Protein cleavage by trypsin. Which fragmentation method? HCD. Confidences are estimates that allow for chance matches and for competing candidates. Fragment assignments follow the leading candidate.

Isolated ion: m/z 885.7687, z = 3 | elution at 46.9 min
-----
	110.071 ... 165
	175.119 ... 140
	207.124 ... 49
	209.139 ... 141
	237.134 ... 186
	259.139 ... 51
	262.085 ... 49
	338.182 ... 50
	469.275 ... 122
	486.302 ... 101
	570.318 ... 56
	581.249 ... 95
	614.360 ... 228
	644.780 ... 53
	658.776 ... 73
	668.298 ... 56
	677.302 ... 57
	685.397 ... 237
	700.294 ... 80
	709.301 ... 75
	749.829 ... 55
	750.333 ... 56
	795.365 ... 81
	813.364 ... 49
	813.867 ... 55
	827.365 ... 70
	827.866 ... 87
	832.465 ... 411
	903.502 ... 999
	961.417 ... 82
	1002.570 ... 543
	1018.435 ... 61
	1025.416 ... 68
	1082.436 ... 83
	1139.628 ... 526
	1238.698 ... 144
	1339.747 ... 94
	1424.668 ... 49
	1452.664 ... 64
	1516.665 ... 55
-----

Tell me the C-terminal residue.
Arginine (R).

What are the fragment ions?
  110.071 imm. H
  175.119 y1
  209.139 int VH-CO
  237.134 int VH
  259.139 y2-NH3
  262.085 b2
  338.182 int HTV
  469.275 y4-NH3
  486.302 y4
  570.318 y11(2+)
  581.249 b4
  614.360 y6
  658.776 b11(2+)
  685.397 y7
  700.294 b12-H2O(2+)
  709.301 b12(2+)
  749.829 b13-H2O(2+)
  750.333 b13-H2O(2+) iso1
  827.365 b14(2+)
  827.866 b14(2+) iso1
  832.465 y8
  903.502 y9
  961.417 b8-CH4SO
  1002.570 y10
  1018.435 b9-CH4SO
  1025.416 b8
  1082.436 b9
  1139.628 y11
  1238.698 y12
  1339.747 y13
  1452.664 b13-CH4SO
  1516.665 b13

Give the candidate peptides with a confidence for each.
C(+57.02)TYRPAM(+15.99)EGPHTVHVAFAGAPITR - 99%

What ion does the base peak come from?
mz=903.502; ion=y9; description=the last 9 residues (AFAGAPITR), charge 1+

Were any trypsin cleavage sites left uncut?
There are none.

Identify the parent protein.
Filamin-C (FLNC, Q14315), residues 438 to 461.